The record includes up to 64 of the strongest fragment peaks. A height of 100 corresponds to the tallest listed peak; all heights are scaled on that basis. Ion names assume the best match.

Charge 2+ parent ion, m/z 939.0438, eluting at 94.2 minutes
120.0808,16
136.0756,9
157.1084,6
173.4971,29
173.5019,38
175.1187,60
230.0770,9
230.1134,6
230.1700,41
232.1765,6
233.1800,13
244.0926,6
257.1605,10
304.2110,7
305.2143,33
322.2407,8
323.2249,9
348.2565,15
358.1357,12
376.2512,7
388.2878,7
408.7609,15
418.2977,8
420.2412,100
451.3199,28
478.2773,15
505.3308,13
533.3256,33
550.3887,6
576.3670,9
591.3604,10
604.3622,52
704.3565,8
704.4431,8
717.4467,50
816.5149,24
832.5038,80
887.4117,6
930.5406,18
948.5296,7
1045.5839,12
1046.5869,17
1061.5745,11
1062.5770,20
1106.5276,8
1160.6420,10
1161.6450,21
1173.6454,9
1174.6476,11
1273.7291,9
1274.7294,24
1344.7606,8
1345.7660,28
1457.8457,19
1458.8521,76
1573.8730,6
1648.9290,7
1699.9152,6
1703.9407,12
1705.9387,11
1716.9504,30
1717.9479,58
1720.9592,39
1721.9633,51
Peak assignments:
  175.1187 y1 +R
  478.2773 y4 +GFV
  591.3604 y5 +L
  704.4431 y6 +L
  832.5038 y7 +Q
  1061.5745 y9 +ND
  1160.6420 y10 +V
  1273.7291 y11 +L
  1344.7606 y12 +A
  1457.8457 y13 +L
  420.2412 b1 +[+304.2071]-D
  533.3256 b2 +L
  604.3622 b3 +A
  717.4467 b4 +L
  816.5149 b5 +V
  1045.5839 b7 +ND
  1173.6454 b8 +Q
  157.1084 y1-H2O
  257.1605 y2-NH3
  505.3308 a2
  576.3670 a3
  230.0770 int(ND)
  244.0926 int(DQ)
  358.1357 int(NDQ)
  120.0808 imm. F
  305.2143 intact tag
  1174.6476 b8 isotope
Putative peptide: [+304.2071]-DLALVNDQLLGFVR
Match confidence: confident, 99%
Mods: a TMTpro tag on the N-terminus
Formula: C79[13C]7H142N20[15N]2O24
Calculated monoisotopic mass: 1876.0743 Da
Share of listed intensity explained: 47%
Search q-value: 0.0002
Taxon: Rattus norvegicus
Neutral mass: 1876.073 Da
Stretches of unproven order: N6-D7, G11-V13

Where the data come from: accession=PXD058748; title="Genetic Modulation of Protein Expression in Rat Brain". The origin of the sample is Rattus norvegicus. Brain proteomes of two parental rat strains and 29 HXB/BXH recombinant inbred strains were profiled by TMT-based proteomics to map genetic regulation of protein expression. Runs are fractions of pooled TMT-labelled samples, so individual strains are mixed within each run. Recorded for this sample: material: whole brain. Proteins were digested with trypsin. For these measurements the instrument was Orbitrap Fusion and fragmentation was done by HCD.